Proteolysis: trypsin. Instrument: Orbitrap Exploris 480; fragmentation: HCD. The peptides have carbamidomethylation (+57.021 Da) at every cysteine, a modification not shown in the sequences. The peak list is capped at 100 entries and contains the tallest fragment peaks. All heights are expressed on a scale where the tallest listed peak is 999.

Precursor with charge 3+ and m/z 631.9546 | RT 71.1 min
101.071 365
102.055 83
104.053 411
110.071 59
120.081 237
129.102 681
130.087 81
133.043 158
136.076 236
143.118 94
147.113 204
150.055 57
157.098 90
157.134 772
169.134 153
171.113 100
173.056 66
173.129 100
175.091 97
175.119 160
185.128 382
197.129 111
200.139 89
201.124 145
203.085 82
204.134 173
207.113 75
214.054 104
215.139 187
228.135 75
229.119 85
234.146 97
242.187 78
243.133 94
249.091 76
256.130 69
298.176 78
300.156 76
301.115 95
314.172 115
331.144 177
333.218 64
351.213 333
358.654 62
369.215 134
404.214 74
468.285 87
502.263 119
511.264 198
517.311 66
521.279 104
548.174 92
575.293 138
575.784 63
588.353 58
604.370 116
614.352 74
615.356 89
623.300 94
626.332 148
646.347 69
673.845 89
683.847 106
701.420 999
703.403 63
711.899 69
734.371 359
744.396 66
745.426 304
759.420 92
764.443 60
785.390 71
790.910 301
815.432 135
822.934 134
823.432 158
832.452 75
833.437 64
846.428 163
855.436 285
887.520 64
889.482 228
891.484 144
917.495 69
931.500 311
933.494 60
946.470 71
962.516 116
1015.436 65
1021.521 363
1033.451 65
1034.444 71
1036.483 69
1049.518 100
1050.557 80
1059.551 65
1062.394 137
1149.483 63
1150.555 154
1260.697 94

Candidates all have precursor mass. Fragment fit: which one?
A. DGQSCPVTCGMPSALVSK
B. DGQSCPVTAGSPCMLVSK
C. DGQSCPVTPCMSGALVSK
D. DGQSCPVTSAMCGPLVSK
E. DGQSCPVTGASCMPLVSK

Chosen: A (DGQSCPVTCGMPSALVSK). Matched b and y ion counts: 16 for A, 10 for B, 10 for C, 10 for D and 10 for E.

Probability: 0.99
Assignments: {"y1": 147.113, "y2": 234.146, "y3": 333.218, "y6": 604.370, "y7": 701.420, "y7(2+)": 351.213, "y8": 832.452, "y9": 889.482, "y10": 1049.518, "y11": 1150.555, "y11(2+)": 575.784, "y13(2+)": 673.845, "b2": 173.056, "b3": 301.115, "b5": 548.174, "b10": 1062.394, "y1-H2O": 129.102, "y1-NH3": 130.087, "y4-NH3(2+)": 215.139, "y8-NH3": 815.432, "internal PSA": 256.130, "internal PVT": 298.176, "internal PSAL": 369.215, "internal PSALV": 468.285, "imm(Q)": 101.071, "imm(M)": 104.053, "imm(C(cam))": 133.043}